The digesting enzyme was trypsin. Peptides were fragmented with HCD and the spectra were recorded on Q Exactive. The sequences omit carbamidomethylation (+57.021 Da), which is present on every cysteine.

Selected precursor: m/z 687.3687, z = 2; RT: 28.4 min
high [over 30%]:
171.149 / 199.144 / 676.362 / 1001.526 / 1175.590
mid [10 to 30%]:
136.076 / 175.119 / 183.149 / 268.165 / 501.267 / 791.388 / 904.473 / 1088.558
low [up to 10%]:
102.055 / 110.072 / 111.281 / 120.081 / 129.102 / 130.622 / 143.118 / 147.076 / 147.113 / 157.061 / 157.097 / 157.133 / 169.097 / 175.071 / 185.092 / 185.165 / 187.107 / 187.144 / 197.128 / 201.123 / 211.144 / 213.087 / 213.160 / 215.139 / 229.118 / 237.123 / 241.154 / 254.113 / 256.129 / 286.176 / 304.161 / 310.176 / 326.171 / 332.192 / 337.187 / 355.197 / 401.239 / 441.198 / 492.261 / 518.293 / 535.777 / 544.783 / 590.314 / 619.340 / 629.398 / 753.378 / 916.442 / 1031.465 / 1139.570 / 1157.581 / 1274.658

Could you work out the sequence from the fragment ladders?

Neutral precursor mass: 1372.723 Da, from m/z 687.3687 at charge 2+.

Start at 19.018 (water plus a proton) and follow the y series from the C-terminus:
y1 175.119: +156.101 = R
y2 304.161: +129.042 = E
y4 518.293: +214.132 = a gap that may be L/I + T (this step gives no order)
y5 619.340: +101.047 = T
y6 676.362: +57.022 = G
y7 791.388: +115.026 = possibly D
y8 904.473: +113.085 = L/I
y9 1001.526: +97.053 = P
y10 1088.558: +87.032 = S
y11 1175.590: +87.032 = S
y12 1274.658: +99.068 = V
From the last y ion up to MH+: 99.07 = V

b ladder (N-terminus first), start = proton (1.007):
b2 199.144: +198.137 = possibly V + V
b3 286.176: +87.032 = S

These singly charged ions give only part of the sequence: VVSSPL{115.026}GT{214.132}ER. Mass does not tell L from I, so L stands for either.

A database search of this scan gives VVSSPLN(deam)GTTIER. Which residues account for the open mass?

The gap of 115.026 is N(deam), calculated 115.027.
The gap of 214.132 is TI, calculated 214.132.
Its calculated mass is 1372.720 Da, and the precursor gives 1372.723.

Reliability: 99%
Identified fragments:
175.119: y1
304.161: y2
518.293: y4
619.340: y5
676.362: y6
791.388: y7
904.473: y8
1001.526: y9
501.267: y9^2+
1088.558: y10
544.783: y10^2+
1175.590: y11
1274.658: y12
199.144: b2
286.176: b3
492.261: y9-H2O^2+
535.777: y10-H2O^2+
1157.581: y11-H2O
268.165: b3-H2O
355.197: b4-H2O
171.149: a2
147.076: internal-SS-CO
157.061: internal-SS-H2O
157.097: internal-SP-CO
169.097: internal-VS-H2O
175.071: internal-SS
183.149: internal-PL-CO
185.092: internal-SP
187.107: internal-VS
187.144: internal-TI-CO
197.128: internal-TI-H2O
201.123: internal-LN(deam)-CO
211.144: internal-PL
215.139: internal-TI
229.118: internal-LN(deam)
326.171: internal-PLN(deam)
102.055: imm(E)